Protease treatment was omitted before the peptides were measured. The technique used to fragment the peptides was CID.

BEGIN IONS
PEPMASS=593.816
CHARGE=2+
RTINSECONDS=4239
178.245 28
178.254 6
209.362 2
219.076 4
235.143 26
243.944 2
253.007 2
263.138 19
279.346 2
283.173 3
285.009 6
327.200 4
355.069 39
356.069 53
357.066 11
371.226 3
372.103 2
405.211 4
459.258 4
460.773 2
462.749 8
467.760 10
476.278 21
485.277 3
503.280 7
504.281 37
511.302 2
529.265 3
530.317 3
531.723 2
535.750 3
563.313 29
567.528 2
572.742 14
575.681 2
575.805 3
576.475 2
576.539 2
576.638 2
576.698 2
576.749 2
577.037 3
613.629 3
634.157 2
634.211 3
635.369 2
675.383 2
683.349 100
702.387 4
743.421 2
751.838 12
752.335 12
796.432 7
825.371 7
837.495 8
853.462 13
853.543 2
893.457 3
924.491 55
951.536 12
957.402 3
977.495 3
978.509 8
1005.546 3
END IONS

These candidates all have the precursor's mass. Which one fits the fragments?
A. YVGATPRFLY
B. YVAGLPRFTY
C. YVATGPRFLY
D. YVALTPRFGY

The answer is B, YVAGLPRFTY.

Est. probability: 99%
Peak identities: 683.35 is y5+ | 796.43 is y6+ +L | 853.46 is y7+ +G | 924.49 is y8+ +A | 462.75 is y8++ | 263.14 is b2+ +YV | 504.28 is b5+ +AGL | 1005.55 is b9+ | 503.28 is b9++ | 235.14 is a2+